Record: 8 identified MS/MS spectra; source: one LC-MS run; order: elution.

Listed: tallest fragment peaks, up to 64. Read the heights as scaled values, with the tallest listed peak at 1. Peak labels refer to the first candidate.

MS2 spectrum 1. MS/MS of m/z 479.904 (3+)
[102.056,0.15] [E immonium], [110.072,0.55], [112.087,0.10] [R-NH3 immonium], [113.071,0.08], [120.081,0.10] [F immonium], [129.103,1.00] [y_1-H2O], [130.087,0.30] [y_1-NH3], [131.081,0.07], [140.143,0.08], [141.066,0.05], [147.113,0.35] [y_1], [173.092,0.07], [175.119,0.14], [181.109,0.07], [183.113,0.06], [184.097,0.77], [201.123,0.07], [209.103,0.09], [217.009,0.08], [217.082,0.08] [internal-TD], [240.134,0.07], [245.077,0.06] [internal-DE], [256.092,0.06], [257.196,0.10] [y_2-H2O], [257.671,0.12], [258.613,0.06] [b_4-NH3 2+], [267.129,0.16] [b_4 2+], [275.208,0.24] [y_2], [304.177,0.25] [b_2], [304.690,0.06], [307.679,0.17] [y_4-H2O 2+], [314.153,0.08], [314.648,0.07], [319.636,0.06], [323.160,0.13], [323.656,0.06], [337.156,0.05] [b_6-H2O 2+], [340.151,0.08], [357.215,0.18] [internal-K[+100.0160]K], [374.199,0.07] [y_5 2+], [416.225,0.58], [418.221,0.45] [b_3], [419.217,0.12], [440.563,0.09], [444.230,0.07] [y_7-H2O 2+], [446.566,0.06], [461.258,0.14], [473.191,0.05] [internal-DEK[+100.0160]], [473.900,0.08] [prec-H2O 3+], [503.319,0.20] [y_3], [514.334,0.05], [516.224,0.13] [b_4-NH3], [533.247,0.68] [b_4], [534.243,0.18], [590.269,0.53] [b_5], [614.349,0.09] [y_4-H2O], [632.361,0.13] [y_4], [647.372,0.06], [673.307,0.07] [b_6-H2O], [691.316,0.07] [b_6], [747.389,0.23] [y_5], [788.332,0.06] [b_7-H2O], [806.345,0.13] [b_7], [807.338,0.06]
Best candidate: RFNDGTDEK[+100.0160]KK
Confidence: 0.90
Not ruled out: RFNDGTDEKK[+100.0160]K (0.05)
Molecular formula: C60H96N18O23 | Calculated mass: 1436.6896 Da

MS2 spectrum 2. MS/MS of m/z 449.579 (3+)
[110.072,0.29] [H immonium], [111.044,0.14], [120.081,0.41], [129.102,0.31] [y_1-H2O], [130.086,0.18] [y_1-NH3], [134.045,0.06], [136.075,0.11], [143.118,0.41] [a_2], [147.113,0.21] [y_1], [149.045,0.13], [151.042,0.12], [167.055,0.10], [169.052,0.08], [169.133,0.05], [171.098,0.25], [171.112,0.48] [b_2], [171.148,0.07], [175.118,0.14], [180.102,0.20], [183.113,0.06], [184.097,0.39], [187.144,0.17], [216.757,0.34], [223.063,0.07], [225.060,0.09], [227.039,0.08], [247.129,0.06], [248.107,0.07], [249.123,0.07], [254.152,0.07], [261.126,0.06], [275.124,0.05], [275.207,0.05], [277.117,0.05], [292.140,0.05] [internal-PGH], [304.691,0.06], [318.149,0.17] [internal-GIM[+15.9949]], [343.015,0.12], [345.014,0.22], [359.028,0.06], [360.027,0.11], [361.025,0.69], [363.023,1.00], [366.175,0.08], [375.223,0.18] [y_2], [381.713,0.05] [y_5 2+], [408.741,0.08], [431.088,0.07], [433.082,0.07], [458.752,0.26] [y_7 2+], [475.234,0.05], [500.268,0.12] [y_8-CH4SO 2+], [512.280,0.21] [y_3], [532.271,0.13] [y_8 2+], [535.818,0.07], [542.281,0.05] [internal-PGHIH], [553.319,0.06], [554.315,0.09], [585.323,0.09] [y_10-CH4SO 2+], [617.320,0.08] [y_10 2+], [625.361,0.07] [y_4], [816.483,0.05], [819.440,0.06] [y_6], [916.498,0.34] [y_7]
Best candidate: IGIM[+15.9949]PGHIHK[+100.0160]K
Confidence: 0.99
Molecular formula: C60H99N17O16S | Calculated mass: 1345.7176 Da

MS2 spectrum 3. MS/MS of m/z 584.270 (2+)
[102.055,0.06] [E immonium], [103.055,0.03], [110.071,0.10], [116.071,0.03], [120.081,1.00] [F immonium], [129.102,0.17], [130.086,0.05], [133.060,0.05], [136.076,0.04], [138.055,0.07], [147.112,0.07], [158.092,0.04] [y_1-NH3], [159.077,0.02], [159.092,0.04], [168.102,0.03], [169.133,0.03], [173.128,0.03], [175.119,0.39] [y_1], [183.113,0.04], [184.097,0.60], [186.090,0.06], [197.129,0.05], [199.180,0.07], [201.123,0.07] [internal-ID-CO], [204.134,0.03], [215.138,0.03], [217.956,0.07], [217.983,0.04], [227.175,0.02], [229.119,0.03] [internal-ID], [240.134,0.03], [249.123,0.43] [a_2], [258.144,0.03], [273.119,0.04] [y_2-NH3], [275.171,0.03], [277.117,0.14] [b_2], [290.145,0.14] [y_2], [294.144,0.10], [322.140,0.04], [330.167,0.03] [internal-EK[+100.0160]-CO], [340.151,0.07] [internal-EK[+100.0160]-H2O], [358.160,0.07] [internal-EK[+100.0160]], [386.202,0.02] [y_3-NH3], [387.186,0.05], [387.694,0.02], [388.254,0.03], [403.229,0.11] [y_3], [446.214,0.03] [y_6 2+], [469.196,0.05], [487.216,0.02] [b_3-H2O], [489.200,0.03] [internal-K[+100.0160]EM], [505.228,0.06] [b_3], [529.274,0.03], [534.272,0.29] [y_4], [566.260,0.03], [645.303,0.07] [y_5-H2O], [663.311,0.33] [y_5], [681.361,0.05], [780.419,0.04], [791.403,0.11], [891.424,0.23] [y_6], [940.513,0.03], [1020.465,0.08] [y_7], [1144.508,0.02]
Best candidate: FEK[+100.0160]EMIDR
Confidence: 0.99
Molecular formula: C50H78N12O18S | Calculated mass: 1166.5278 Da

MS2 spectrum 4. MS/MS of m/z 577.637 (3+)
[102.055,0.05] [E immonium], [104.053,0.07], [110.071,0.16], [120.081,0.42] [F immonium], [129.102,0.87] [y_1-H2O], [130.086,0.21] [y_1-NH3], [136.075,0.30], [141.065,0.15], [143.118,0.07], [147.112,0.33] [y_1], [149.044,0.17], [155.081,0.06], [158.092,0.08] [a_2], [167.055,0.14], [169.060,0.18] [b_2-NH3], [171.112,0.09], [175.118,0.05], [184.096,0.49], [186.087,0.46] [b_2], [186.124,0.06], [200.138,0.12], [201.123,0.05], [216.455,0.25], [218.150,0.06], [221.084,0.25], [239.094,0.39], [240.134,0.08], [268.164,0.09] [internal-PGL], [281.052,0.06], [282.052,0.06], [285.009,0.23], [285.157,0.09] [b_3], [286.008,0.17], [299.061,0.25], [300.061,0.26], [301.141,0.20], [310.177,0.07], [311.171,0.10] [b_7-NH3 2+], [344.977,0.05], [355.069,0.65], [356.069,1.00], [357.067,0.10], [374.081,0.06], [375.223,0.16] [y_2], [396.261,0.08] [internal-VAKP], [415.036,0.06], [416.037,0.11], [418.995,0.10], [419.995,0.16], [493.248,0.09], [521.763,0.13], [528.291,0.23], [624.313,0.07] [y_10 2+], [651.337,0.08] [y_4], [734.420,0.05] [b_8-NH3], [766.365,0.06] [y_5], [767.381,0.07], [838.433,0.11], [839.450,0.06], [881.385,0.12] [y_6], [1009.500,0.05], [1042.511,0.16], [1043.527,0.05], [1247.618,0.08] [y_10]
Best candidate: ANVAKPGLVDDFEK[+100.0160]K
Confidence: 0.99
Molecular formula: C77H123N19O26 | Calculated mass: 1729.8887 Da

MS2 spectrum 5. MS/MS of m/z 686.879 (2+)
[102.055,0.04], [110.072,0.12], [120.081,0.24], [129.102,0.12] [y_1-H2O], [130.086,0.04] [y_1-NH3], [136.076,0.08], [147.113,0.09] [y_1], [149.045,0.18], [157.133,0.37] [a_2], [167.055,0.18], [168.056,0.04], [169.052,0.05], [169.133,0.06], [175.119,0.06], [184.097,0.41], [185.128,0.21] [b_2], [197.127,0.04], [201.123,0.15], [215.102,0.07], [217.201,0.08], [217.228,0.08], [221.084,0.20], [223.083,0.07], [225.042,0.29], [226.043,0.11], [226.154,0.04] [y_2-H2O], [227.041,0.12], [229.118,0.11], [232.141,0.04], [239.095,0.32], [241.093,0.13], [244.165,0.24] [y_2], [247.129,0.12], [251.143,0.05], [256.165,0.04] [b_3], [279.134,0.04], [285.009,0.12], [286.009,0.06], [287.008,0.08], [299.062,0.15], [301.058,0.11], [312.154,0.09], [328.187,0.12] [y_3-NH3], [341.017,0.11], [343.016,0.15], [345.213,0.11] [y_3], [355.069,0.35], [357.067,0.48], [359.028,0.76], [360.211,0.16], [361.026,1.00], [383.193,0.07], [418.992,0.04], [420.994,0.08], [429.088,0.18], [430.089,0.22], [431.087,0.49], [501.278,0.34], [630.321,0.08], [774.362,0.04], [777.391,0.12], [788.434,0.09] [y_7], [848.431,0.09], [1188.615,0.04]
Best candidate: AIATK[+100.0160]C[+57.0215]GILTPK
Confidence: 0.90
Molecular formula: C60H105N15O19S | Calculated mass: 1371.7432 Da

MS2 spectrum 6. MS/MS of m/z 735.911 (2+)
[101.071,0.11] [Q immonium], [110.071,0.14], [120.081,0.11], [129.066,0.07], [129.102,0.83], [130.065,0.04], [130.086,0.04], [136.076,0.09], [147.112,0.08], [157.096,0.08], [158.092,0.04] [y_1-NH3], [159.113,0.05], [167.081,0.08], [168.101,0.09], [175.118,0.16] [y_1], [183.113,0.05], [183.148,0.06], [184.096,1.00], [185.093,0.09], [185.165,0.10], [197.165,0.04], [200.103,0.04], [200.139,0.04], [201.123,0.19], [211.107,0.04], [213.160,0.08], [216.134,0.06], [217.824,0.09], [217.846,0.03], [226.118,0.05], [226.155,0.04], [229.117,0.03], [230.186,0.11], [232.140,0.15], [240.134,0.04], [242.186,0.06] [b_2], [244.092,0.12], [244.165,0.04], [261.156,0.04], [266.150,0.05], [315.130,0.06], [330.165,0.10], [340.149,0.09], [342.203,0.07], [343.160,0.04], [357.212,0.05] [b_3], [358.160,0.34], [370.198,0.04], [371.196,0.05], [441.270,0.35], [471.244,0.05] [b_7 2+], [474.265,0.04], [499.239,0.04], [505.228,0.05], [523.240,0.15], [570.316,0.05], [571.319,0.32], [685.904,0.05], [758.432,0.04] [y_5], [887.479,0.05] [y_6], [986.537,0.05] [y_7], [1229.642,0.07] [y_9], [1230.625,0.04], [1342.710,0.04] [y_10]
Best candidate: KLDQVEK[+100.0160]ELLR
Confidence: 0.90
Molecular formula: C64H111N17O22 | Calculated mass: 1469.8090 Da

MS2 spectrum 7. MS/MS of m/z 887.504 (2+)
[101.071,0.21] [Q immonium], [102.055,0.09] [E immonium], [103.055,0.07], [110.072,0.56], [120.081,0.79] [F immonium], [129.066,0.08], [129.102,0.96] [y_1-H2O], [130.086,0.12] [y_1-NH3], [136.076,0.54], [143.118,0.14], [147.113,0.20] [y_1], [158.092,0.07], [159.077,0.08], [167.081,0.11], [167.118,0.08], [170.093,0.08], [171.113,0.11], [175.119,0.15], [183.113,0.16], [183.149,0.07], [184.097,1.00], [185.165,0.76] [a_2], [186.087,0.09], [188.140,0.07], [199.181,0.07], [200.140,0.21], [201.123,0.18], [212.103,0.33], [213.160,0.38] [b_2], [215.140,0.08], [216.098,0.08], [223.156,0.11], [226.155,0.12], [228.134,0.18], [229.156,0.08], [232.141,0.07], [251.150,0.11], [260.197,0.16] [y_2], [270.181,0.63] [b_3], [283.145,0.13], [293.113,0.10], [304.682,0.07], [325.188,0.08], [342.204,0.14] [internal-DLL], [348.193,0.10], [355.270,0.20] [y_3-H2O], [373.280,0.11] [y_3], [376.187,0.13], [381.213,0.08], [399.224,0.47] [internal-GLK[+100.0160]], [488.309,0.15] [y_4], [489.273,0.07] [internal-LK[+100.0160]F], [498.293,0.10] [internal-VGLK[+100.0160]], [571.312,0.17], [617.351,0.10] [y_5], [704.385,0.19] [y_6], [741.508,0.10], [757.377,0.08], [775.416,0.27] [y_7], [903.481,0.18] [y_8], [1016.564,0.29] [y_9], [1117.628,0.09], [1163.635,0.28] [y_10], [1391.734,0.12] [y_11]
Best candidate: LVGLK[+100.0160]FLQASEDLLK
Confidence: 0.99
Molecular formula: C82H136N18O25 | Calculated mass: 1772.9924 Da

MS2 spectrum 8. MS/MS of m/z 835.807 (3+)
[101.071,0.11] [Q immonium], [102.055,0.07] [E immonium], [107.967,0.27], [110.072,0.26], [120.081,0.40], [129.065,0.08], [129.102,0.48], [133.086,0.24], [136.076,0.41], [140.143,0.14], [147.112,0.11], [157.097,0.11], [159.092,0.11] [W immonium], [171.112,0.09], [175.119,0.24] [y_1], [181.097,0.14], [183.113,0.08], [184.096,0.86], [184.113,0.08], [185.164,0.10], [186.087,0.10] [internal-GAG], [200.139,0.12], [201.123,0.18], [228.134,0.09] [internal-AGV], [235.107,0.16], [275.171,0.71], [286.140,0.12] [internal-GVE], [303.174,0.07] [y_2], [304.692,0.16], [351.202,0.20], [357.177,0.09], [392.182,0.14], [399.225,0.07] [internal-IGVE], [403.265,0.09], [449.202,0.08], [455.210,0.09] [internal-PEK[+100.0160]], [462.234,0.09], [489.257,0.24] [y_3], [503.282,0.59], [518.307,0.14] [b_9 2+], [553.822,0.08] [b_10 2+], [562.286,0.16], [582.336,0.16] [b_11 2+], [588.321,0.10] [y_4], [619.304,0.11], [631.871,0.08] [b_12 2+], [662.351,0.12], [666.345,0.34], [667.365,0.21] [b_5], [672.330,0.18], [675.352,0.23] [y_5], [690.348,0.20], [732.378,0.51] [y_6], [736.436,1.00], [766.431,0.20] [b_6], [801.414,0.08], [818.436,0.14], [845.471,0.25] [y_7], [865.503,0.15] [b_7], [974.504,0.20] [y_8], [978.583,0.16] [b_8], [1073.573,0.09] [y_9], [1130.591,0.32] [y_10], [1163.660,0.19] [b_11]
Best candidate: VPEK[+100.0160]LVVIGAGVIGVELGSVWQR
Confidence: 0.99
Molecular formula: C115H189N29O33 | Calculated mass: 2504.4003 Da

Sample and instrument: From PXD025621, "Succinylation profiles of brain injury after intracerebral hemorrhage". Taxonomy: Mus musculus. Recorded for this sample: strain: C57BL/6; material: brain tissue; treatment: sham (saline injection); time: 3 days after surgery; extract: succinyllysine-enriched peptides. Proteolytic enzyme: trypsin. Fragmentation by HCD; spectra measured on Q Exactive HF.